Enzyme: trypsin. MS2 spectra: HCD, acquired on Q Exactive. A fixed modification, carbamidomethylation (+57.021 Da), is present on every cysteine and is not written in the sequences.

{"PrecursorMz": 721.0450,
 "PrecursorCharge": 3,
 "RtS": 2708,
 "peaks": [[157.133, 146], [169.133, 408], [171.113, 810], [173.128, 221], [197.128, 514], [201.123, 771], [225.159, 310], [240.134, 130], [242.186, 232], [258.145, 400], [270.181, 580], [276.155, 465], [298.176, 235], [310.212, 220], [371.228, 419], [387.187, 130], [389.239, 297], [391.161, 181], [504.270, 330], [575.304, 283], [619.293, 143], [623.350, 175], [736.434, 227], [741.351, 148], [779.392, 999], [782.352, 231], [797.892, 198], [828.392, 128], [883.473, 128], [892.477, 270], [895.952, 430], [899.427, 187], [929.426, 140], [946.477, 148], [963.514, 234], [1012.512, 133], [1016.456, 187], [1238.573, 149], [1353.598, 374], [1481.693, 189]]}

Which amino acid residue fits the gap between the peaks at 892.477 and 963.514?
The peaks are 71.037 apart, matching alanine (A) with residue mass 71.037.

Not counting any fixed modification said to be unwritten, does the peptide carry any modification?
Negative.

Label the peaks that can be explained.
y2: 276.16
y3: 389.24
y4: 504.27
y5: 575.30
y7: 779.39
y8: 892.48
y9: 963.51
y11: 1238.57
y12: 1353.60
y13: 1481.69
y13²⁺: 741.35
y14²⁺: 797.89
y16²⁺: 895.95
y17²⁺: 946.48
b2: 171.11
b3: 270.18
b4: 371.23
y2-H2O: 258.15
a3: 242.19
internal-PV-CO: 169.13
internal-VT-CO: 173.13
internal-PV: 197.13
internal-VT: 201.12
internal-VTP: 298.18
internal-PVL: 310.21
internal-GFAD: 391.16

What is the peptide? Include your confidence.
1. GLVTPVLKDCDALGFADIEK [99%]
Probably co-isolated: ALSHTLLM[+15.9949]FDSFYDVEEK (3+), giving y5 619.29, b6 623.35, b7 736.43, y6 782.35, b8 883.47, y7 929.43, y8 1016.46